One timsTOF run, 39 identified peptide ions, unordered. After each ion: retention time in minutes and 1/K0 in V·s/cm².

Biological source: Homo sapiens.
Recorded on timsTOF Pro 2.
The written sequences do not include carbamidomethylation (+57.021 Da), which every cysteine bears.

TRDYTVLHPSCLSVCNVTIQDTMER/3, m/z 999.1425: 79.5 min, 1/K0 1.085
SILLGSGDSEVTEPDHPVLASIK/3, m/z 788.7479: 74.7 min, 1/K0 1.012
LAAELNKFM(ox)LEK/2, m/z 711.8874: 59.0 min, 1/K0 1.053
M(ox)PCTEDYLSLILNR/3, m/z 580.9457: 89.5 min, 1/K0 0.850
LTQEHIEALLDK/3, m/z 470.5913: 58.0 min, 1/K0 0.800
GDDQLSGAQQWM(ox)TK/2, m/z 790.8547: 48.1 min, 1/K0 1.036
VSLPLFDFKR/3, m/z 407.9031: 76.7 min, 1/K0 0.766
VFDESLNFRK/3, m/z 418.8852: 53.1 min, 1/K0 0.755
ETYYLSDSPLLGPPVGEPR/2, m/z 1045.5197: 83.0 min, 1/K0 1.181
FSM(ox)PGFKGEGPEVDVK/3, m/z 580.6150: 54.9 min, 1/K0 0.858
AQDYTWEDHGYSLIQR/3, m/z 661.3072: 63.7 min, 1/K0 0.931
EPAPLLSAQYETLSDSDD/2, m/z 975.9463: 81.2 min, 1/K0 1.148
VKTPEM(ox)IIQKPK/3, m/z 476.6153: 33.6 min, 1/K0 0.797
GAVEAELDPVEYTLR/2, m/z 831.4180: 77.2 min, 1/K0 1.089
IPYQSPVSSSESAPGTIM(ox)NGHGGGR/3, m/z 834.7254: 49.9 min, 1/K0 1.067
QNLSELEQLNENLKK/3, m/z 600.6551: 60.4 min, 1/K0 0.905
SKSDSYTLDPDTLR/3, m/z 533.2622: 52.4 min, 1/K0 0.881
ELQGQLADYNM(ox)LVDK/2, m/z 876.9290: 67.1 min, 1/K0 1.124
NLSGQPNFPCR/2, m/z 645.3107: 46.4 min, 1/K0 0.957
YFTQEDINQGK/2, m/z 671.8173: 42.9 min, 1/K0 0.978
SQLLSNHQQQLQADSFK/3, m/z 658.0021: 51.5 min, 1/K0 0.906
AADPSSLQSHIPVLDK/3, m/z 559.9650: 63.0 min, 1/K0 0.818
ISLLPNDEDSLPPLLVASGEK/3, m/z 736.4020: 96.1 min, 1/K0 1.009
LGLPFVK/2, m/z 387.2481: 69.7 min, 1/K0 0.760
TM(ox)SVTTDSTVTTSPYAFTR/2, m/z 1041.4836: 61.6 min, 1/K0 1.212
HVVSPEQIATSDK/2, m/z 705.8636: 38.6 min, 1/K0 1.001
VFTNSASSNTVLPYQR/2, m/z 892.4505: 58.7 min, 1/K0 1.113
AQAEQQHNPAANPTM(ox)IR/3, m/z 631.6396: 31.5 min, 1/K0 0.875
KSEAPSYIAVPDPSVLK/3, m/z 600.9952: 68.7 min, 1/K0 0.964
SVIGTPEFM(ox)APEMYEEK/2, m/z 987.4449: 74.4 min, 1/K0 1.170
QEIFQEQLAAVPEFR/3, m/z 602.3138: 83.1 min, 1/K0 0.895
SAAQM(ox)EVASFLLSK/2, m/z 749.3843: 74.9 min, 1/K0 1.011
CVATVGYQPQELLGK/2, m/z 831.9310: 68.0 min, 1/K0 1.098
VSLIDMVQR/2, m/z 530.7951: 69.6 min, 1/K0 0.893
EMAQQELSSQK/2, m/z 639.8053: 32.6 min, 1/K0 0.956
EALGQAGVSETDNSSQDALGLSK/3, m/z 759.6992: 60.3 min, 1/K0 1.008
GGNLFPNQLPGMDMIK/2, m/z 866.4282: 88.0 min, 1/K0 1.094
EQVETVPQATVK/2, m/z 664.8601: 42.4 min, 1/K0 0.989
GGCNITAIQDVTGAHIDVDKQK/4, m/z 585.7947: 60.2 min, 1/K0 0.852